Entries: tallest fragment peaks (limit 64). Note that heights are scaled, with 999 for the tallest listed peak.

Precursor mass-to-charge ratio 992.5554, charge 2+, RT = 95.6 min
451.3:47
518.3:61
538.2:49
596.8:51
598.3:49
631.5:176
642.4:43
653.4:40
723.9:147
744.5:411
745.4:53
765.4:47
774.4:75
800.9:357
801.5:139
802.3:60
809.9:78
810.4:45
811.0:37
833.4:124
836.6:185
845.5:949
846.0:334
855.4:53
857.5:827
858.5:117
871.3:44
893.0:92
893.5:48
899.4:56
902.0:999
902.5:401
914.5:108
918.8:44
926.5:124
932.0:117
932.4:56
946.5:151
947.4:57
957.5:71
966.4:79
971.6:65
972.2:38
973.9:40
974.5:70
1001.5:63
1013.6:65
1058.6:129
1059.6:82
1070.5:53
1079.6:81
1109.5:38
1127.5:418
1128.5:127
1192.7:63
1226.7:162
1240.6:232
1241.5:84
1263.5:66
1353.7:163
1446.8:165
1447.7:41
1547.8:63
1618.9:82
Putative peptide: (+304.21)-NVIIIGSGPAGYTAALY
Probability correct: 99%
Competing matches: nothing close
Modified residues: a TMTpro tag on the N-terminus
Theoretical neutral mass: 1983.1002 Da
Explained intensity: 40%
Bonds covered: 10 of 16
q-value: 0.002
Termini: one end was not made by the enzyme
Residues whose order the peaks leave open: N1-V2, P9-A10, G11-Y12, T13-A14, A15-Y17
Ion assignments: b2+ (518.3); y5+ (538.2); b3+ (631.5); b4+ (744.5); b4+ iso1 (745.4); b5+ (857.5); b5+ iso1 (858.5); b6+ (914.5); y9+ (926.5); b7+ (1001.5); b8+ (1058.6); b8+ iso1 (1059.6); y11+ (1070.5); y12-H2O+ (1109.5); y12+ (1127.5); y12+ iso1 (1128.5); b10+ (1226.7); y13+ (1240.6); y13+ iso1 (1241.5); y14+ (1353.7); b12+ (1446.8); b12+ iso1 (1447.7); b14+ (1618.9)

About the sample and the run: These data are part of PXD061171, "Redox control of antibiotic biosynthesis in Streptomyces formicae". Organism: Streptomyces formicae. Conditions of this sample: material: whole-cell biomass; medium: SFM agar; time: 5 days growth. The protein sample was treated with trypsin for digestion. Data were collected with CID fragmentation on Orbitrap Eclipse. Fragment tolerance: 0.5 m/z.